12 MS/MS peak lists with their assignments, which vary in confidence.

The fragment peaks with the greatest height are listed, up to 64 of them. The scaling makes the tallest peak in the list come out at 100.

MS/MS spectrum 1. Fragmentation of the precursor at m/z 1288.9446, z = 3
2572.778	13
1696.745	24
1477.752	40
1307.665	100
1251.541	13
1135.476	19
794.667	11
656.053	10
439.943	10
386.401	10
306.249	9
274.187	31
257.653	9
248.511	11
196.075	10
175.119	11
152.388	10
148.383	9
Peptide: MNPESENHNVVC(+57.02)TALSSNSTTIAVASSEFGGGILDVR at M+1
Confidence: 60%
Close rivals: -
Identified fragments: y1 (175.12); y2 (274.19); b11 (1251.54); y13 (1307.67); y15 (1477.75); b15 (1696.75)

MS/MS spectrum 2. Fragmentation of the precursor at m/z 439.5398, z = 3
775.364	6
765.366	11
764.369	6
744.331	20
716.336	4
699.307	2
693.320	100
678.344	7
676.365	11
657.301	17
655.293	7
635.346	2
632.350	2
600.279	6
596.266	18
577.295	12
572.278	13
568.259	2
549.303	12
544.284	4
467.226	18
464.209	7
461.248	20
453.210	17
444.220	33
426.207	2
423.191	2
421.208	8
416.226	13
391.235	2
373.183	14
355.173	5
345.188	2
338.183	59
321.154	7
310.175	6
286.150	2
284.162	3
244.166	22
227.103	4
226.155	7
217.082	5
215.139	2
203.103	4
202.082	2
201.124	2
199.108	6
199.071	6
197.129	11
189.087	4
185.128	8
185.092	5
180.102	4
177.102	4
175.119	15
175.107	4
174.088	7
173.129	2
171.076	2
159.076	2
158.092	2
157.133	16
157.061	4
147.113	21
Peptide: RESAQSGFDYR at M+1
Confidence: 99%
Close rivals: -
Chemical formula: C55H82N18O20
Cleavages seen: 9 of 10
Stretches of unproven order: R1-E2
Identified fragments: y1-17 (158.09); y1 (175.12); b2 (286.15); y2-17 (321.15); y2 (338.18); a3 (345.19); b3-18 (355.17); b3 (373.18); a4 (416.23); b4-18 (426.21); b4 (444.22); y3 (453.21); a5 (544.28); b5 (572.28); y4 (600.28); y5 (657.30); b7-17 (699.31); b7 (716.34); y6 (744.33)

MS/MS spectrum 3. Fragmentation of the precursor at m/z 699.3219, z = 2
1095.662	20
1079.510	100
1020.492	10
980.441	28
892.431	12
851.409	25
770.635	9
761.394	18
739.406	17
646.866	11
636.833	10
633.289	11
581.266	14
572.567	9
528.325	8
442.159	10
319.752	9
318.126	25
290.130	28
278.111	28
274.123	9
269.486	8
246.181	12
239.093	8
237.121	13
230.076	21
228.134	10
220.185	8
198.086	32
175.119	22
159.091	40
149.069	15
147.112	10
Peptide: WMVEGNVMSSTR at M+1
Confidence: 90%
Close rivals: -
Chemical formula: C58H93N17O19S2
Cleavages seen: 4 of 11
Stretches of unproven order: W1-M2, E4-V7, M8-T11
Identified fragments: Imm-W (159.09); y1 (175.12); a2 (290.13); b2 (318.13); y5 (581.27); y9 (980.44); y10 (1079.51)

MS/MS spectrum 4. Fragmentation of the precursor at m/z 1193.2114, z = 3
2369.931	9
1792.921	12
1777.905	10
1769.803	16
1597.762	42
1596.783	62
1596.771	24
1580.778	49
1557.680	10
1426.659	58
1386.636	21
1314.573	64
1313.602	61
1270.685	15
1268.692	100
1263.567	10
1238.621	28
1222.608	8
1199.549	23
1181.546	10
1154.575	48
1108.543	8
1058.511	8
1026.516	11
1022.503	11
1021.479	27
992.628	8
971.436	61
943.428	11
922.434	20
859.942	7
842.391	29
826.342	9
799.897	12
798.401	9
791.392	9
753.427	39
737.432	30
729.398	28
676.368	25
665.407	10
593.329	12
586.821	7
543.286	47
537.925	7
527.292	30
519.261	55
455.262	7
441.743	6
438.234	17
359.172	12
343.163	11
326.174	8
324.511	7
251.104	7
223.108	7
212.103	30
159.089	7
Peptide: FDSDSRLTVSYDGNSYETLLNDIESTTDGSFK at M+1
Confidence: 90%
Close rivals: -
Chemical formula: C153H230N38O61
Cleavages seen: 11 of 31
Stretches of unproven order: F1-T8, Y11-D12, G13-N14, S15-L19, D22-I23, S25-D28, G29-K32
Identified fragments: int LND (343.16); int DSR (359.17); y4 (438.23); y8 (842.39); b8 (922.43); y9 (971.44); b9 (1021.48); b10 (1108.54); y11-18 (1181.55); y11 (1199.55); y12 (1313.60); b12 (1386.64); y13 (1426.66); b14 (1557.68)

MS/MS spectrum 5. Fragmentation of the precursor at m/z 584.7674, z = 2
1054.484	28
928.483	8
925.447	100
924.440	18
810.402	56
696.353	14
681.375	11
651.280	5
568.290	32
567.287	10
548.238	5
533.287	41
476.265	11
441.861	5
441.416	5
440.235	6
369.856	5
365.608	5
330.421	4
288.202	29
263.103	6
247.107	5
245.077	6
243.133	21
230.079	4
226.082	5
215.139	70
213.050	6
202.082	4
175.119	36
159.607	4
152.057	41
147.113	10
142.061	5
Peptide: DNQNYGGMIR at M+1
Confidence: 99%
Close rivals: -
Chemical formula: C47H74N16O17S
Cleavages seen: 7 of 9
Stretches of unproven order: D1-N2, G7-M8
Identified fragments: y1 (175.12); a2 (202.08); b2-17 (213.05); b2 (230.08); y2 (288.20); y4 (476.27); y5 (533.29); y6 (696.35); y7 (810.40)

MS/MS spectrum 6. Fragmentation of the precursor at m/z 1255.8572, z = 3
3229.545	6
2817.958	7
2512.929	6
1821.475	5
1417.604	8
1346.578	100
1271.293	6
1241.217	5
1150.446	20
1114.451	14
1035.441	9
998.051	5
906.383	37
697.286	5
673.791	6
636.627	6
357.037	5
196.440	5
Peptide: EDATETVN(+0.98)GATSEPATDAESEQNAPVDEPMDTDEAK
Confidence: 45%
Close rivals: EDATETVNGATSEPATDAESEQN(+0.98)APVDEPMDTDEAK (prob. 10%)
Identified fragments for the first candidate: y12^2+ (673.79); y8 (906.38); y9 (1035.44); y10 (1150.45); y12 (1346.58); y13 (1417.60)

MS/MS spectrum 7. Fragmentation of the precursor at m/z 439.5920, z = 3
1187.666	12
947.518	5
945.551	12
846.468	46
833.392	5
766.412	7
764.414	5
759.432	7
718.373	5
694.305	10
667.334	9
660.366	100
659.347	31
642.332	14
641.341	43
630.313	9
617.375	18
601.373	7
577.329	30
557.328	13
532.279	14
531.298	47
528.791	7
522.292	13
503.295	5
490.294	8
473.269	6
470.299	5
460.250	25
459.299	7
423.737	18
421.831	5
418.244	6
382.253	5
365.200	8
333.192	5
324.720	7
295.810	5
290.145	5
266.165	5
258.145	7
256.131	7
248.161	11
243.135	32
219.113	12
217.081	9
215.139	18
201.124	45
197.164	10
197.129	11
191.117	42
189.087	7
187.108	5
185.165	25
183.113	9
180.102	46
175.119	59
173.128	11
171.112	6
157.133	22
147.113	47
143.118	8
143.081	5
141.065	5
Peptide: KIEVSVELRDK at M+1
Confidence: 99%
Close rivals: -
Chemical formula: C57H102N16O19
Cleavages seen: 8 of 10
Stretches of unproven order: I2-E3, R9-D10
Identified fragments: y1 (147.11); y4^2+ (266.17); y3 (418.24); y7^2+ (423.74); b4 (470.30); y8^2+ (473.27); y9-18^2+ (528.79); b5 (557.33); y5 (660.37); y6 (759.43); y7 (846.47); y8 (945.55); y10 (1187.67)

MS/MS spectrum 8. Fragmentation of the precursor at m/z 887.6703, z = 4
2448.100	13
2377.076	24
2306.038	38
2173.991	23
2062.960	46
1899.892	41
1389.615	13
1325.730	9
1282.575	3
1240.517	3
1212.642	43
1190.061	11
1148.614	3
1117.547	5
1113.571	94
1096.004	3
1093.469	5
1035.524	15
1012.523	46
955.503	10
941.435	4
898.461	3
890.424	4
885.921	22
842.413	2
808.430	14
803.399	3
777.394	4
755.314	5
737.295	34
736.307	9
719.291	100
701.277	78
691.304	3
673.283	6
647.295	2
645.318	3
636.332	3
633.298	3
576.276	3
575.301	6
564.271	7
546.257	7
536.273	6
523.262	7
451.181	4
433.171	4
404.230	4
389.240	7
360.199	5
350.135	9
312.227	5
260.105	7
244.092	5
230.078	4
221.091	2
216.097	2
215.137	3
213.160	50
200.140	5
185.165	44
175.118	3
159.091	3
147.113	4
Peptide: IVVSGNSLTNDAADQYESMEQFIHSHVADIEK
Confidence: 99%
Close rivals: -
Chemical formula: C152H235N41O55S
Error: -1.5 ppm
Cleavages seen: 17 of 31
Specificity: one end was not made by the enzyme
Stretches of unproven order: I1-V2, S4-L8, T9-D11, M19-F22, S25-V27, A28-D29, I30-E31
Identified fragments: y1 (147.11); a2 (185.17); b2 (213.16); b3 (312.23); y3 (389.24); y5 (575.30); y14^2+ (842.41); y15^2+ (885.92); y8 (898.46); y16-18^2+ (941.44); y9 (1035.52); y18^2+ (1096.00); y10 (1148.61); y24^2+ (1389.62); y16 (1899.89); y17 (2062.96); y18-17 (2173.99); y19 (2306.04); y20 (2377.08); y21 (2448.10)

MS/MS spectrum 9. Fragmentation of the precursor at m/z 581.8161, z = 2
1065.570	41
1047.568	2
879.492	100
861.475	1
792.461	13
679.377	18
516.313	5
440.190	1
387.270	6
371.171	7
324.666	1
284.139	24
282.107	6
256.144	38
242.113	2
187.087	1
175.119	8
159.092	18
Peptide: PWSLYEVLR
Confidence: 99%
Close rivals: -
Chemical formula: C56H83N13O14
Error: -0.5 ppm
Cleavages seen: 7 of 8
Stretches of unproven order: V7-L8
Identified fragments: Imm-W (159.09); y1 (175.12); a2 (256.14); b2 (284.14); b3 (371.17); y3 (387.27); y4 (516.31); y5 (679.38); y6 (792.46); y7-18 (861.48); y7 (879.49); y8-18 (1047.57); y8 (1065.57)

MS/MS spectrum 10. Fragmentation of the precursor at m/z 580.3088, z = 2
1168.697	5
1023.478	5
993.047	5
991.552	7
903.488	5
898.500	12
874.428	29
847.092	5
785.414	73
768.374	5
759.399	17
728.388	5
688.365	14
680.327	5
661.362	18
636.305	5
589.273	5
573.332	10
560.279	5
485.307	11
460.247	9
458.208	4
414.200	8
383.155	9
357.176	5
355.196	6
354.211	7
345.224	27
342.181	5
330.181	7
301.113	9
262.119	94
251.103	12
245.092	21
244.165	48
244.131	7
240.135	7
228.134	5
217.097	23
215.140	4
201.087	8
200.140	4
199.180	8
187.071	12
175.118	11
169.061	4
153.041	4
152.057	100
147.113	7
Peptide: FNIGQDIQPK
Confidence: 99%
Close rivals: -
Chemical formula: C52H82N14O16
Error: -0.2 ppm
Cleavages seen: 7 of 9
Specificity: one end was not made by the enzyme
Stretches of unproven order: F1-N2, I7-Q8
Identified fragments: y1 (147.11); int NI-28 (200.14); int NI (228.13); y2 (244.17); b2-17 (245.09); b2 (262.12); int GQD (301.11); y3-18 (354.21); y3-17 (355.20); int QDI (357.18); int IGQD (414.20); y4 (485.31); b5 (560.28); y6 (728.39); y7 (785.41); y8 (898.50)

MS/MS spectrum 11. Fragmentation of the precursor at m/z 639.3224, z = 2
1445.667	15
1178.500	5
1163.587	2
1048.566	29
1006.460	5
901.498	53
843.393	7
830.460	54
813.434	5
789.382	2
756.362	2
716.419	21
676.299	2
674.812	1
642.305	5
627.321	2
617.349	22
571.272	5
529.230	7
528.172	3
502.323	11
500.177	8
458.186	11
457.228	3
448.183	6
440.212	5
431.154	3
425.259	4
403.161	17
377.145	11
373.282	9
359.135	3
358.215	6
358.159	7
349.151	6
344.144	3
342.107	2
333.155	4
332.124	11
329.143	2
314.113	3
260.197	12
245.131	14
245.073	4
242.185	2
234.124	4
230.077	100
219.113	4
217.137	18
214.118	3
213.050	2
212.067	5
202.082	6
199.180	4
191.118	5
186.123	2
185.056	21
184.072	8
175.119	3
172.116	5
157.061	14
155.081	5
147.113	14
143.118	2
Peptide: NN(+0.98)FANVDEILK
Confidence: 80%
Close rivals: N(+0.98)NFANVDEILK (prob. 20%)
Same sequence; the site is what is uncertain.
Identified fragments for the first candidate: y1 (147.11); int NV-28 (186.12); int FA-28 (191.12); a2 (202.08); b2-18 (212.07); b2-17 (213.05); int NV (214.12); int FA (219.11); b2 (230.08); y2-18 (242.19); y2 (260.20); int NVD (329.14); int FAN (333.16); int VDE (344.14); a3 (349.15); int DEI (358.16); b3-18 (359.14); y3 (373.28); b3 (377.15); b4-17 (431.15); b4 (448.18); int VDEI (457.23); int NVDE (458.19); y4 (502.32); y5 (617.35); y6 (716.42); y7-17 (813.43); y7 (830.46); y8 (901.50); y9 (1048.57); y10 (1163.59)

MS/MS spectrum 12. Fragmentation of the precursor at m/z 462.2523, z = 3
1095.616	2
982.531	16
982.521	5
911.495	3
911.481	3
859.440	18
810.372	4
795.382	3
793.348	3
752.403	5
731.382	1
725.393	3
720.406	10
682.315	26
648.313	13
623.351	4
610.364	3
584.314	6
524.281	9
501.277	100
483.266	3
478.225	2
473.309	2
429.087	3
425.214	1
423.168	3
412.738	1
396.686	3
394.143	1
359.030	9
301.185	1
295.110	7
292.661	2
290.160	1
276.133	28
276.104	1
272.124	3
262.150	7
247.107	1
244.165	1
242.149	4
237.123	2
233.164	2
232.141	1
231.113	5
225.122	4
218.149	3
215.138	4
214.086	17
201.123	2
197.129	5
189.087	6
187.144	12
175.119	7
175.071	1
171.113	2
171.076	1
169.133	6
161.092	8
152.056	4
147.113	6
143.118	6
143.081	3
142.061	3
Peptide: TSTIASVDHGVVAK
Confidence: 99%
Close rivals: -
Chemical formula: C59H101N17O21
Error: -0.5 ppm
Cleavages seen: 10 of 13
Specificity: one end was not made by the enzyme
Stretches of unproven order: T1-S2, G10-V12
Identified fragments: y1 (147.11); a2 (161.09); b2-18 (171.08); b2 (189.09); y2-17 (201.12); y2 (218.15); b3-18 (272.12); y8^2+ (412.74); y5 (473.31); y6 (610.36); y7 (725.39); y9 (911.50); y10 (982.53); y11 (1095.62)

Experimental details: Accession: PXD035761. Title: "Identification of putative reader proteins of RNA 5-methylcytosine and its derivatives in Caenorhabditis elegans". Species sampled: Caenorhabditis elegans. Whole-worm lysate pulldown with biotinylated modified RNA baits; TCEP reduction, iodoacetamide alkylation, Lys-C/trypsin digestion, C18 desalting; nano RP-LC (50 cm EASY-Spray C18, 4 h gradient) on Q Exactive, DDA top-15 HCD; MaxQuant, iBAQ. Enzymatic digestion was performed using trypsin. What were the spectra measured on? Q Exactive. Charge deconvolution was applied to those fragments whose charge was readable.